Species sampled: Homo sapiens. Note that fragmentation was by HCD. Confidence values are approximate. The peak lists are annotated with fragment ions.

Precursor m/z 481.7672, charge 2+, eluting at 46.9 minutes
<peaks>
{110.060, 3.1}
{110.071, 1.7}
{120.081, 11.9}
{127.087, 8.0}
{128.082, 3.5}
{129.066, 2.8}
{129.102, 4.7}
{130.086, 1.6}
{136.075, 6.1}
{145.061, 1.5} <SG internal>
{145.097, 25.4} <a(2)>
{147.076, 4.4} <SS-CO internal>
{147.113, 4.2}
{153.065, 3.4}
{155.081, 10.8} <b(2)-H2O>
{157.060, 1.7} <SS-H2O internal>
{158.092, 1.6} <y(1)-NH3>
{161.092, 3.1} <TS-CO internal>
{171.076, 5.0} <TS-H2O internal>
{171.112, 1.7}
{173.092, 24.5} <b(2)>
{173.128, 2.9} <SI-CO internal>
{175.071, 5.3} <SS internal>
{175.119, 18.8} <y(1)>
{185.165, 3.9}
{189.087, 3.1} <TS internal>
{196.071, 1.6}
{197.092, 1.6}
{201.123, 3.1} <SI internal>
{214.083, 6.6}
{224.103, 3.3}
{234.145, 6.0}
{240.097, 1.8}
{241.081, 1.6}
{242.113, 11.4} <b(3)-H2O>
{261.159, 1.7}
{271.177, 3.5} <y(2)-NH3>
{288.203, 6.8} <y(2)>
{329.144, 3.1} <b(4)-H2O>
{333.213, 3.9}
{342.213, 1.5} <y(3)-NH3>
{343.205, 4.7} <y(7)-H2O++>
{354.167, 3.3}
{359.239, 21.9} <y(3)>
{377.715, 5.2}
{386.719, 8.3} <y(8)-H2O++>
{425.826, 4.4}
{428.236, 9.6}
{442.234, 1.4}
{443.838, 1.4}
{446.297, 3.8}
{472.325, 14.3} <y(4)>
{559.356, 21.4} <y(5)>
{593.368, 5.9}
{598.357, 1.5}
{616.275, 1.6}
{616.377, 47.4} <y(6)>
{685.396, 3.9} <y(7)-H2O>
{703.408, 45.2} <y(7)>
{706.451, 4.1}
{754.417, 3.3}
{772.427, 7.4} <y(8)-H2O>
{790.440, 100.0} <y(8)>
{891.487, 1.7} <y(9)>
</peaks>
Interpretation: ATSSGSIAIR, secure, 99%
Mods: none
Calculated monoisotopic mass: 961.5193 Da
Source protein: SH3 domain-binding glutamic acid-rich protein (SH3BGR, P55822)
Residues: 71-80
Organism: Homo sapiens
Neutral mass: 961.520 Da
Order not shown by the fragments: none